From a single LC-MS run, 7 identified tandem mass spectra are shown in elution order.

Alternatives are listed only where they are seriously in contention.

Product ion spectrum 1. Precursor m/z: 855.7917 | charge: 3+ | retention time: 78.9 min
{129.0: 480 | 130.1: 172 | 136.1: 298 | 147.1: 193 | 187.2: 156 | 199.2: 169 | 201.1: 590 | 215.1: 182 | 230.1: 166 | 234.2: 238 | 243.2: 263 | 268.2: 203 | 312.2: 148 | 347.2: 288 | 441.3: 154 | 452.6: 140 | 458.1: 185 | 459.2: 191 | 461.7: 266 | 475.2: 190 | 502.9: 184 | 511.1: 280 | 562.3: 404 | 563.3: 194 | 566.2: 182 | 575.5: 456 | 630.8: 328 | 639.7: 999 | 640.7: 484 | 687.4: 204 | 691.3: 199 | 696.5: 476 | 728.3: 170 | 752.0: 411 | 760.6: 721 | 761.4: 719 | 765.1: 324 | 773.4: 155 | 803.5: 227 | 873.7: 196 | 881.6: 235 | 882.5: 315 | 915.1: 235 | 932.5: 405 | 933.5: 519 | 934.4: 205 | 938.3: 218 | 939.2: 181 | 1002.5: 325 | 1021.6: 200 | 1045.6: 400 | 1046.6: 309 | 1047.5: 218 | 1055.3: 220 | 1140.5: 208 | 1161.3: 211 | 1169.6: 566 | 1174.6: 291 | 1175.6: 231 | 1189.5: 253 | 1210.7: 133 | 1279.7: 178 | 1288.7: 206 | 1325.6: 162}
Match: EVTQ[+0.9840]LRHGVQELEIELQSQLSK [0.95]
Chemical formula: C110H185N31O39
Calculated monoisotopic mass: 2564.3446 Da
Backbone bonds with an ion: 16 of 21
Organism: Homo sapiens
Precursor neutral mass: 2564.353 Da
What each peak is:
129.0 → y(1)-H2O
147.1 → y(1)
201.1 → a(2)
234.2 → y(2)
347.2 → y(3)
459.2 → b(4)
461.7 → b(8)^2
475.2 → y(4)
562.3 → y(5)
563.3 → y(5) M+1
575.5 → b(10)^2
639.7 → b(11)^2
687.4 → b(12)-H2O^2
696.5 → b(12)^2
728.3 → b(6)
752.0 → b(13)-H2O^2
760.6 → b(13)^2
773.4 → y(13)^2
803.5 → y(7)
932.5 → y(8)
1002.5 → b(17)^2
1021.6 → b(9)
1045.6 → y(9)
1046.6 → y(9) M+1
1169.6 → y(20)^2
1174.6 → y(10)
1175.6 → y(10) M+1

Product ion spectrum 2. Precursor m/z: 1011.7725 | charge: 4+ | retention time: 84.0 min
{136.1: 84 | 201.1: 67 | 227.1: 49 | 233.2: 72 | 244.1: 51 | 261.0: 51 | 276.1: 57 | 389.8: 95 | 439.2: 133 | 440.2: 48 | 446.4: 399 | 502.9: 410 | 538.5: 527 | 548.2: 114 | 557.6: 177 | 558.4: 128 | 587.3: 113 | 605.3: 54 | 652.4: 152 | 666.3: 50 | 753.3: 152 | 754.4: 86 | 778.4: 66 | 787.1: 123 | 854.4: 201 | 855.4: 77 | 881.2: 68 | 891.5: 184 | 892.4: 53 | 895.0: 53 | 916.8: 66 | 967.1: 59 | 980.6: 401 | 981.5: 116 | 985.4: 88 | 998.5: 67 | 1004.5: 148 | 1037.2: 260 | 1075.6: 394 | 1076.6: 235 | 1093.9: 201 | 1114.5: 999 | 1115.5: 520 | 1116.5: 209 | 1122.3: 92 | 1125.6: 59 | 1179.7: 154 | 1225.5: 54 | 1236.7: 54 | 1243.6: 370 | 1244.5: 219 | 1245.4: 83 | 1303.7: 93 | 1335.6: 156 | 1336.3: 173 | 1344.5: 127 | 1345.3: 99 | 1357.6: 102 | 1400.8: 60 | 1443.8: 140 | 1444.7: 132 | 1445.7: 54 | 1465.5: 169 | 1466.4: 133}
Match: HGIRNSLLLAPMPTASTAQILGNNESIEPYTSNIYTR picked at isotope +1 [0.85]
Chemical formula: C176H284N50O57S
Calculated monoisotopic mass: 4042.0582 Da
Backbone bonds with an ion: 21 of 36
Precursor neutral mass: 4043.061 Da (M+1 peak)
What each peak is:
136.1 → immonium Y
276.1 → y(2)
389.8 → b(7)^2
439.2 → y(3)
440.2 → y(3) M+1
446.4 → b(8)^2
502.9 → b(9)^2
538.5 → b(10)^2
587.3 → b(11)^2
652.4 → b(12)^2
666.3 → y(5)
753.3 → y(6)
754.4 → y(6) M+1
778.4 → b(7)
787.1 → b(15)^2 or y(13)^2
854.4 → y(7)
855.4 → y(7) M+1
881.2 → b(17)^2
891.5 → b(8)
892.4 → b(8) M+1
916.8 → b(18)^2
980.6 → b(19)^2
1004.5 → b(9)
1037.2 → b(20)^2
1075.6 → b(10)
1076.6 → b(10) M+1
1093.9 → b(21)^2
1114.5 → y(9)
1115.5 → y(9) M+1
1122.3 → b(22)^2
1225.5 → y(10)-H2O
1243.6 → y(10)
1244.5 → y(10) M+1
1303.7 → b(12)
1344.5 → b(26)^2
1443.8 → y(12)
1444.7 → y(12) M+1
1465.5 → b(28)^2

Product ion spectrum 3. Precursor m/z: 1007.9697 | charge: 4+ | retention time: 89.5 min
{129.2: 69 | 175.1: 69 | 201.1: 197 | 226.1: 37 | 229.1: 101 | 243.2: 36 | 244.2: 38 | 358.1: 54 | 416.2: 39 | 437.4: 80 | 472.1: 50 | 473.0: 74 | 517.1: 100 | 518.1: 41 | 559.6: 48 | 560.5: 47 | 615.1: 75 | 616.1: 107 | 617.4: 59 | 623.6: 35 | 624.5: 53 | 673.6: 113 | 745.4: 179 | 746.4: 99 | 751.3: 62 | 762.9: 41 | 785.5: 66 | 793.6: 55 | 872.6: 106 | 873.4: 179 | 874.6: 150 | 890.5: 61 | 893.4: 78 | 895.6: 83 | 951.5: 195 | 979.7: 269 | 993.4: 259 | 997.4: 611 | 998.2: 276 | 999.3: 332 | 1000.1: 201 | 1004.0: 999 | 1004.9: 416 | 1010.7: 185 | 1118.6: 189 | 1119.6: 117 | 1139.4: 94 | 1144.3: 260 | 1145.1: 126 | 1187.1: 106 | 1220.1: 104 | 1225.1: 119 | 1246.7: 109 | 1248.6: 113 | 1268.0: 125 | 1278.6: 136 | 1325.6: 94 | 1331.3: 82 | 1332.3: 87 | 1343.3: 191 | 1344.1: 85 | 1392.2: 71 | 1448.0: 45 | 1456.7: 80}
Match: DIENQYETQITQIEHEVSSSGQEVQSSAKEVTQLR plus a calcium ion in place of two protons (+37.947 Da), site not determined [0.90]
Organism: Homo sapiens
Precursor neutral mass: 4027.850 Da
What each peak is:
175.1 → y(1)
201.1 → a(2)
229.1 → b(2)
358.1 → b(3)
416.2 → y(3)
437.4 → y(7)^2
472.1 → b(4)
473.0 → y(8)^2
517.1 → y(4)
518.1 → y(4) M+1
616.1 → y(5)
673.6 → y(12)^2
745.4 → y(6)
746.4 → y(6) M+1
751.3 → b(12)^2
762.9 → y(21)^3
872.6 → b(14)^2
873.4 → y(7)
1010.7 → y(19)^2
1118.6 → y(10)
1119.6 → y(10) M+1
1246.7 → y(11)
1268.0 → y(33)^3
1392.2 → b(24)^2

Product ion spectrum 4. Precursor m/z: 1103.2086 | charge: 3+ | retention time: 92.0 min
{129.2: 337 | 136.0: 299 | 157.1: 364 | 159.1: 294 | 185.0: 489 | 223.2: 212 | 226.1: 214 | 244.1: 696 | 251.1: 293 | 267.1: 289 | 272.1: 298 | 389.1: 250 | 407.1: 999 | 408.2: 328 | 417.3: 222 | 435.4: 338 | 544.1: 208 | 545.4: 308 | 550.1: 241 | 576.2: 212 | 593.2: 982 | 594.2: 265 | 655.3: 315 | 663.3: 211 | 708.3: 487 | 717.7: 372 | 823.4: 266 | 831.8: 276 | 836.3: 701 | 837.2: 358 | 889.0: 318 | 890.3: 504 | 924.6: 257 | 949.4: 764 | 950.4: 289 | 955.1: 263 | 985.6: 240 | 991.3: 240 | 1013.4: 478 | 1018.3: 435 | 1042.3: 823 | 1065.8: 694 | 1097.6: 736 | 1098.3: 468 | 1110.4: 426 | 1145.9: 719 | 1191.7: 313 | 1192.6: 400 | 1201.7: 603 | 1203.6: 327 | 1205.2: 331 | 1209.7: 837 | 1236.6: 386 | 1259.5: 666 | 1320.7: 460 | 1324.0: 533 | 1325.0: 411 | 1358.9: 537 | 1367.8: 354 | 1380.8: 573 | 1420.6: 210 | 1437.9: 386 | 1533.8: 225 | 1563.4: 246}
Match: LASYLDKVQALEEANNDLENKIQDWYD[-18.0106]K [0.90]
Chemical formula: C147H223N37O50
Calculated monoisotopic mass: 3306.6045 Da
Backbone bonds with an ion: 21 of 27
Organism: Homo sapiens
Precursor neutral mass: 3306.604 Da
What each peak is:
129.2 → y(1)-H2O
136.0 → immonium Y
157.1 → a(2)
159.1 → immonium W
185.0 → b(2)
226.1 → y(2)-H2O
244.1 → y(2)
272.1 → b(3)
389.1 → y(3)-H2O
407.1 → y(3)
408.2 → y(3) M+1
417.3 → b(4)-H2O
435.4 → b(4)
545.4 → b(10)^2
576.2 → y(4)-NH3
593.2 → y(4)
594.2 → y(4) M+1
663.3 → b(6)
708.3 → y(5)
823.4 → b(15)^2
831.8 → y(13)^2
836.3 → y(6)
837.2 → y(6) M+1
889.0 → y(14)^2
890.3 → b(8)
924.6 → y(15)^2
949.4 → y(7)
950.4 → y(7) M+1
985.6 → b(18)-H2O^2
1018.3 → b(9)
1065.8 → y(27)^3
1110.4 → y(18)^2
1145.9 → y(19)^2
1191.7 → y(9)
1209.7 → y(20)^2
1236.6 → b(22)^2
1259.5 → y(21)^2
1320.7 → y(10)
1380.8 → y(23)^2

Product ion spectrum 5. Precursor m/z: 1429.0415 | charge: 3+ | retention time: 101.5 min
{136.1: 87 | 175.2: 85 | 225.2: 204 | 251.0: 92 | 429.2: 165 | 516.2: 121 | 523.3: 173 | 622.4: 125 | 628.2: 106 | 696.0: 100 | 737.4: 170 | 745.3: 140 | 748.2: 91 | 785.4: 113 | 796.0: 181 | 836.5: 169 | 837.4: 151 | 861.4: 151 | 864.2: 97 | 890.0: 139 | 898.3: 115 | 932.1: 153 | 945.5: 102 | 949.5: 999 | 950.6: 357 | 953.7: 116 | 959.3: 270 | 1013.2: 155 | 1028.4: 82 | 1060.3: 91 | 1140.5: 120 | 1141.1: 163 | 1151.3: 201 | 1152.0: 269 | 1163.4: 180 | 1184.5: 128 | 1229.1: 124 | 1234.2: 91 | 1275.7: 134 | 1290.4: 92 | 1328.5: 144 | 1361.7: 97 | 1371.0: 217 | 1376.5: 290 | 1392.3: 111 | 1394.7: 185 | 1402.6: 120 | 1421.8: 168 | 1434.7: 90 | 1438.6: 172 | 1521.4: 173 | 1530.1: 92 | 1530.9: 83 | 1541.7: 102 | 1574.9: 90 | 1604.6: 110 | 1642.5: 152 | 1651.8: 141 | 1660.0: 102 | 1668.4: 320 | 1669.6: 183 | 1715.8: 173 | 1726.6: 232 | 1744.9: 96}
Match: HSNALVDVLPPEADSSITMLTADQKPDVLYSDIGGMDIQK picked at isotope +1 [0.90]
Chemical formula: C185H299N47O65S2
Calculated monoisotopic mass: 4283.0978 Da
Backbone bonds with an ion: 9 of 39
Organism: Xenopus laevis
Precursor neutral mass: 4284.103 Da (M+1 peak)
What each peak is:
136.1 → immonium Y
225.2 → b(2)
523.3 → b(5)
622.4 → b(6)
737.4 → b(7)
836.5 → b(8)
861.4 → y(8)
890.0 → y(16)^2
949.5 → b(9)
950.6 → b(9) M+1
1421.8 → y(13)-NH3
1530.1 → b(29)^2
1668.4 → y(31)^2

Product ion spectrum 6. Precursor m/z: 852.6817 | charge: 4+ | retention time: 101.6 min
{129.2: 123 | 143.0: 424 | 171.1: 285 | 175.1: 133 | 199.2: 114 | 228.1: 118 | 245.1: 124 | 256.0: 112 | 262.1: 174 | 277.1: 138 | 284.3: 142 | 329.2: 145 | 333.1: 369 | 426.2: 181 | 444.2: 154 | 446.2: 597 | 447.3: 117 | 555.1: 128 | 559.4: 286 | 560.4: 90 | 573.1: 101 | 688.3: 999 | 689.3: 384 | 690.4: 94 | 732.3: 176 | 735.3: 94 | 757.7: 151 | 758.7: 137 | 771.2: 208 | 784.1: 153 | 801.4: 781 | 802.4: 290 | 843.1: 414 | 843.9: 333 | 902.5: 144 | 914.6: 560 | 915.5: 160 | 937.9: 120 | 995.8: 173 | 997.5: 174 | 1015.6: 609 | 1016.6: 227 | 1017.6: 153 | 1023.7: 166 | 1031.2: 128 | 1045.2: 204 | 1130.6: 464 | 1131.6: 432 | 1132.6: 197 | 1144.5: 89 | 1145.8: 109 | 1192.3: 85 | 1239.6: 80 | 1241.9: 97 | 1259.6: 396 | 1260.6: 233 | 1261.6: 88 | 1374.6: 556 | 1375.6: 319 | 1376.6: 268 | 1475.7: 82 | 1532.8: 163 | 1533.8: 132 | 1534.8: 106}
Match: TPAEFDAYELKHATKGLGTDEDTLIEILASR picked at isotope +3 [0.90]
Chemical formula: C150H238N38O52
Calculated monoisotopic mass: 3403.7147 Da
Backbone bonds with an ion: 16 of 30
Precursor neutral mass: 3406.698 Da (M+3 peak)
What each peak is:
171.1 → a(2)
175.1 → y(1)
199.2 → b(2)
245.1 → y(2)-NH3
262.1 → y(2)
333.1 → y(3)
446.2 → y(4)
447.3 → y(4) M+1
559.4 → y(5)
560.4 → y(5) M+1
688.3 → y(6)
689.3 → y(6) M+1
732.3 → b(7)
801.4 → y(7)
802.4 → y(7) M+1
843.1 → b(15)-H2O^2 or y(16)-H2O^2
914.6 → y(8)
915.5 → y(8) M+1
997.5 → y(9)-H2O
1015.6 → y(9)
1016.6 → y(9) M+1
1130.6 → y(10)
1259.6 → y(11)
1260.6 → y(11) M+1
1374.6 → y(12)
1375.6 → y(12) M+1
1475.7 → y(13)
1532.8 → y(14)
1533.8 → y(14) M+1

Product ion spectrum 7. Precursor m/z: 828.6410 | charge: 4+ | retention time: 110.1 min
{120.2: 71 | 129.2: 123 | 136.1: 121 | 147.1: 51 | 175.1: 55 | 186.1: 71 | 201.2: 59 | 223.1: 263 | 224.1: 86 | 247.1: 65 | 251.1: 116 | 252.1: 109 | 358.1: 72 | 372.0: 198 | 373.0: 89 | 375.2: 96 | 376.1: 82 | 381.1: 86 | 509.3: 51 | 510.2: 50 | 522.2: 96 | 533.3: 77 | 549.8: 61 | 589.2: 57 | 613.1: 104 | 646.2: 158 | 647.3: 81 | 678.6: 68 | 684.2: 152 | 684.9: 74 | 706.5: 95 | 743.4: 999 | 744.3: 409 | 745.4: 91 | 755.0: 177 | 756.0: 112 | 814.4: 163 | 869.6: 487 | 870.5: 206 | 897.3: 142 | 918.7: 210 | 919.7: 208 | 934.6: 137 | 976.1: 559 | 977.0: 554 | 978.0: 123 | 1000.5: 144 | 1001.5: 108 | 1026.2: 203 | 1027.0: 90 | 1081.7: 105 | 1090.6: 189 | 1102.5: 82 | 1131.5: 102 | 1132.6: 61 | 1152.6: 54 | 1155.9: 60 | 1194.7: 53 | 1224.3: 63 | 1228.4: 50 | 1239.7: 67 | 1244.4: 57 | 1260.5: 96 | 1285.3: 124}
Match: NHEEEMLALRGQTGGDVNVEMDAAPGVDLSR picked at isotope +1 [0.85]
Chemical formula: C135H220N42O51S2
Calculated monoisotopic mass: 3309.5354 Da
Backbone bonds with an ion: 13 of 30
Organism: Homo sapiens
Precursor neutral mass: 3310.535 Da (M+1 peak)
What each peak is:
175.1 → y(1)
358.1 → y(3)-NH3
375.2 → y(3)
381.1 → b(3)
589.2 → y(5)
646.2 → y(6)
647.3 → y(6) M+1
743.4 → y(7)
744.3 → y(7) M+1
814.4 → y(8)
869.6 → b(16)^2
934.6 → y(27)^3
976.1 → b(18)^2
1000.5 → y(10)
1001.5 → y(10) M+1
1026.2 → b(19)^2
1081.7 → b(20)-H2O^2
1090.6 → b(20)^2
1131.5 → y(11)
1132.6 → y(11) M+1
1155.9 → b(21)^2
1260.5 → y(12)

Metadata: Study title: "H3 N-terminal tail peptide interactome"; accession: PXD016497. Species sampled: Xenopus laevis. Streptavidin beads carrying biotinylated H3.3 tail peptides incubated with interphase or mitotic egg extracts, washed, on-bead trypsin/LysC digestion, C18 StageTip desalting; RSLCnano nanoLC coupled to an Orbitrap Fusion Tribrid; Sequest HF search (Proteome Discoverer). Recorded for this sample: material: egg extract; extract: biotinylated H3.3 N-terminal tail peptide pull-down, streptavidin beads. Enzyme used for proteolysis: trypsin. Fragmentation: HCD. Expect fragment mass errors of up to 0.5 m/z.